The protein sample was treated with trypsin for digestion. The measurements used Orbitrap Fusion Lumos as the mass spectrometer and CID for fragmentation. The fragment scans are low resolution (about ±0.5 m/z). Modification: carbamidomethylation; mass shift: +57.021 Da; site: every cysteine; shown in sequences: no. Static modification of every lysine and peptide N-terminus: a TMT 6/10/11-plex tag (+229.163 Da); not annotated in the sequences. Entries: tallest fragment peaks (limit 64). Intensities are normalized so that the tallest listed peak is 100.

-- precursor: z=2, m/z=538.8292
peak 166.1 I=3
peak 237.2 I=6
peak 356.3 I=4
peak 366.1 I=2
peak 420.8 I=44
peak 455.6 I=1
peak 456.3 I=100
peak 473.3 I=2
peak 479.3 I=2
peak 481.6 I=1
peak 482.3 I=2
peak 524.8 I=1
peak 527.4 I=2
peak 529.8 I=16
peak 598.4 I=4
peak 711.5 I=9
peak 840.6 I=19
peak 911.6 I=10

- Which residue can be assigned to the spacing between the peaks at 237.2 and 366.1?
  The distance between the peaks is 128.9, which fits the residue mass of glutamate (E), 129.0.

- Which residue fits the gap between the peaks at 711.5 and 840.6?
  The match is glutamate (E): gap 129.1, residue mass 129.0.

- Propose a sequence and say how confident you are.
  ALLALEAF
Confidence: high, 99%

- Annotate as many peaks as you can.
  y1 at 166.1 | y2 at 237.2 | y3 at 366.1 | y4 at 479.3 | b3 at 527.4 | b4 at 598.4 | b5 at 711.5 | b6 at 840.6 | b7 at 911.6 | precursor-18^2 at 529.8

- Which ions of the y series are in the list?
  y1, y2, y3 and y4.

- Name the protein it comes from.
  Maleylacetoacetate isomerase (Gstz1, P57113), residues 192 to 199.

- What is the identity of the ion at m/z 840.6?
  The peak at m/z 840.6 is assigned to b6, which represents the first 6 residues (ALLALE), charge 1+.

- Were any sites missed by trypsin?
  No missed sites.